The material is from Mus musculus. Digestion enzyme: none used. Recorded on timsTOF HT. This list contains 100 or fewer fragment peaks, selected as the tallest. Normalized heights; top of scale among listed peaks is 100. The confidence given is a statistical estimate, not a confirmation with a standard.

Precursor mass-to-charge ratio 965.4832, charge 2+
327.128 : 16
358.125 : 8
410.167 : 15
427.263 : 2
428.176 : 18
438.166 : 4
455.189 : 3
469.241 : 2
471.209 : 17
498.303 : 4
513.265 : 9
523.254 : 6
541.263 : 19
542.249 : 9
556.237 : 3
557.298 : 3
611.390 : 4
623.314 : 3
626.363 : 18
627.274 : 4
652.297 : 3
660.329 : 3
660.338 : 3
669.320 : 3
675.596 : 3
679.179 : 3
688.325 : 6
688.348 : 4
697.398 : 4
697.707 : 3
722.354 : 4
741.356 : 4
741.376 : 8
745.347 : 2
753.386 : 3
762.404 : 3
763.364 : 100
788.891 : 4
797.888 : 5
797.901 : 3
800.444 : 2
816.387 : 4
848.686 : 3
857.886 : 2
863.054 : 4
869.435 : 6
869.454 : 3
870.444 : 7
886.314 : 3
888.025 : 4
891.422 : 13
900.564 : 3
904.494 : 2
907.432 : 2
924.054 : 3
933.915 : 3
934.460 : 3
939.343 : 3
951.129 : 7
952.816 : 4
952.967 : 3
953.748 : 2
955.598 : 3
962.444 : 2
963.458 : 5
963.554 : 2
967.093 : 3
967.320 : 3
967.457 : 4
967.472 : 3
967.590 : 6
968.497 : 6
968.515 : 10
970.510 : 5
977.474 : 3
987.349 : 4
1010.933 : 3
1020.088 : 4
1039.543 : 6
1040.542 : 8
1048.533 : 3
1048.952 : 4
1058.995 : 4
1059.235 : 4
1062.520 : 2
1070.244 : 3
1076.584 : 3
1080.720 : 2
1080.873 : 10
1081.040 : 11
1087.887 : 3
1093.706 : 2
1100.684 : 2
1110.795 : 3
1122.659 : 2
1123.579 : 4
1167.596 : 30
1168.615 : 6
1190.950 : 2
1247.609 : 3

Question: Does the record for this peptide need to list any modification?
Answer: Yes, acetylation on the N-terminus.

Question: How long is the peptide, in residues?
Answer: Number of residues: 19.

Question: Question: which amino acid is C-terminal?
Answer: Glycine, written G.

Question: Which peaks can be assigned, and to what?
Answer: 763.36 is y(8) | 891.42 is y(9) +Q | 962.44 is y(10) +A | 358.13 is b(3) +[+42.0106]-ADE | 471.21 is b(4) +I | 542.25 is b(5) +A | 741.38 is b(7) +KA | 869.44 is b(8) +Q | 968.50 is b(9) +V | 1039.54 is b(10) +A | 1167.60 is b(11) +Q | 797.89 is b(16)++ | 745.35 is y(8)-H2O | 1247.61 is b(12)-NH3 | 788.89 is b(16)-H2O++ | 327.13 is int(PGGD) | 427.26 is int(KAQV) | 428.18 is int(PGGDT) | 541.26 is int(PGGDTI) | 1040.54 is b(10) 13C

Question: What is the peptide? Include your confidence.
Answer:
- [+42.0106]-ADEIAKAQVAQPGGDTIFG (secure, 99%)

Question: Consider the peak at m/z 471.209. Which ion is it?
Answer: The m/z 471.209 peak is b(4), meaning the first 4 residues (ADEI), charge 1+.

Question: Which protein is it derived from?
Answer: Adenosine 5'-monophosphoramidase HINT1 (Hint1, P70349), residues 2 to 20.

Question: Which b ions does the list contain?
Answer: b3, b4, b5, b7, b8, b9, b10, b11 and b16.